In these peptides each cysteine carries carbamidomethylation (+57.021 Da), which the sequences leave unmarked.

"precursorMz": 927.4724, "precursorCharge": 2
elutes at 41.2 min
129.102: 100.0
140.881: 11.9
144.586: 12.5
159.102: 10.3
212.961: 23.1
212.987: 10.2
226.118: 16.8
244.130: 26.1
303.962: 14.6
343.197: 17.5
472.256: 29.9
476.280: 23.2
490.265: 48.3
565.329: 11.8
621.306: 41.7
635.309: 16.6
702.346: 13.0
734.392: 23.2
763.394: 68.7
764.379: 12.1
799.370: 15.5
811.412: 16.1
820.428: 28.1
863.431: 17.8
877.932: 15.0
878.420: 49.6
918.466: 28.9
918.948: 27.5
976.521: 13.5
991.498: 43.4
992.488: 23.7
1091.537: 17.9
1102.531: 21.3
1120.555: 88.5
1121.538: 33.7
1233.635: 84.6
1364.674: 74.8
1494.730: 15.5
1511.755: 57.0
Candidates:
- VDKFMIELDGTENKSK (confident)
PTMs: none; Chemical formula: C80H132N20O28S; Error: +3.3 ppm; Cleavages seen: 10 of 15; Protein match: Beta-enolase (Eno3, P21550); Protein positions: 90-105; Organism: Mus musculus; Neutral mass: 1852.930 Da; Order not shown by the fragments: G10-E12, N13-K16
Fragment assignments: 476.280 [y4], 763.394 [y7], 878.420 [y8], 991.498 [y9], 1120.555 [y10], 1233.635 [y11], 1364.674 [y12], 1511.755 [y13], 820.428 [y14 2+], 877.932 [y15 2+], 343.197 [b3], 490.265 [b4], 621.306 [b5], 734.392 [b6], 863.431 [b7], 976.521 [b8], 1091.537 [b9], 129.102 [y1-H2O], 1102.531 [y10-H2O], 1494.730 [y13-NH3], 811.412 [y14-H2O 2+], 472.256 [b4-H2O], 918.466 [prec-H2O 2+], 918.948 [prec-NH3 2+], 244.130 [internal DK]

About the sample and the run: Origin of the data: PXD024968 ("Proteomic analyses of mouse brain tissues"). In terms of species, the sample is from Mus musculus. Digestion: trypsin. MS2 spectra: HCD, acquired on Q Exactive HF.